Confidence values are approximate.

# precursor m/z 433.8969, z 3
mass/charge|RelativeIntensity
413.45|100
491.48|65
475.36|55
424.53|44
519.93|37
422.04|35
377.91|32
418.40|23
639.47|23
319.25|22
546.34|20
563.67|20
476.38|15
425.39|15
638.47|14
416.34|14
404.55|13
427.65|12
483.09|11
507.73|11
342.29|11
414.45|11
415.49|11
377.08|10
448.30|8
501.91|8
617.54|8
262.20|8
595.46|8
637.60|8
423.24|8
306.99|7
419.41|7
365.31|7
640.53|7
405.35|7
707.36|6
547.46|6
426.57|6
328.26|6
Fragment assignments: 262.20 y(2), 319.25 y(3), 418.40 y(4), 475.36 y(5), 546.34 y(6), 617.54 y(7), 328.26 b(4), 306.99 b(8)(2+), 342.29 b(9)(2+), 377.91 b(10)(2+), 413.45 b(11)(2+), 491.48 b(13)(2+), 519.93 b(14)(2+), 563.67 b(15)(2+), 419.41 y(4)+i, 476.38 y(5)+i, 547.46 y(6)+i
Leading candidate: QGAAAAAAAAAGVGSR [99%]
Theoretical neutral mass: 1298.6691 Da
Mass error: -0.2 ppm
Intensity explained: 60%
From protein: Ferredoxin thioredoxin reductase alpha chain domain-containing protein (SELMODRAFT_170523, D8RDQ2)
Protein's organism: Selaginella moellendorffii
Precursor neutral mass: 1298.669 Da

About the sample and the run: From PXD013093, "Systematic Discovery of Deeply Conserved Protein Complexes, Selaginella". The analysed material came from Selaginella moellendorffii. Recorded for this sample: run type: fraction series; material: green tissue; extract: native protein extract, size exclusion chromatography; fraction: SEC fraction 30. Proteins were subjected to digestion with trypsin. Acquisition was done on Orbitrap Fusion Lumos. The fragment scans are low resolution (about ±0.5 m/z).